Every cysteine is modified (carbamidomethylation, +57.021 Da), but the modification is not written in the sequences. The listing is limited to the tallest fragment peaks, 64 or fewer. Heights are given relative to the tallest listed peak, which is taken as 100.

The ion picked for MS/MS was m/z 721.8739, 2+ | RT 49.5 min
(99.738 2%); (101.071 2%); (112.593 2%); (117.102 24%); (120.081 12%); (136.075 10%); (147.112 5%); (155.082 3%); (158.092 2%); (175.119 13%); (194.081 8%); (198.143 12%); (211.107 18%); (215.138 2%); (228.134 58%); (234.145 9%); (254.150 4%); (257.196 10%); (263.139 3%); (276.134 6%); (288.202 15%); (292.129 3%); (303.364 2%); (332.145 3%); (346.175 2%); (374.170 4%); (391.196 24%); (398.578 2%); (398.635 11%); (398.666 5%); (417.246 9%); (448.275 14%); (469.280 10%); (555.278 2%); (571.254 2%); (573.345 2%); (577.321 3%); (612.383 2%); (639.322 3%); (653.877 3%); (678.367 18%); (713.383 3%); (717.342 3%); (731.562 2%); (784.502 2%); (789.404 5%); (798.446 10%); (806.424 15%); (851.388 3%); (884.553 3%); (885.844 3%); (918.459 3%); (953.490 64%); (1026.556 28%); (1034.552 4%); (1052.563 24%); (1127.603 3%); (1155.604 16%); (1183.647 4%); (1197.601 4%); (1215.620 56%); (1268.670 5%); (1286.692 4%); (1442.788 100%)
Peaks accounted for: imm(Q) at 101.071, imm(F) at 120.081, imm(Y) at 136.075, y1 at 147.112, b2-NH3 at 211.107, internal TL at 215.138, b2 at 228.134, y2 at 234.145, internal YV at 263.139, internal FQ at 276.134, internal QY at 292.129, internal TET at 332.145, b3-NH3 at 374.170, b3 at 391.196, y4 at 448.275, y5 at 577.321, y6 at 678.367, y7-NH3 at 789.404, y7 at 806.424, y8 at 953.490, y9-H2O at 1034.552, y9 at 1052.563, y10-H2O at 1197.601, y10 at 1215.620
Sequences that fit:
* VQYVFQTETLSK [90%]
Formula: C66H103N15O21
Calculated monoisotopic mass: 1441.7453 Da
Precursor mass error: -8.3 ppm
Bond coverage: 9 of 11
Precursor neutral mass: 1441.733 Da

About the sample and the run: This one is from Schistosoma mansoni. Sample details: material: esophageal fragment of adult worm; time: adult, 45 days after mouse infection. The protease used was trypsin. Instrument of acquisition: Q Exactive HF.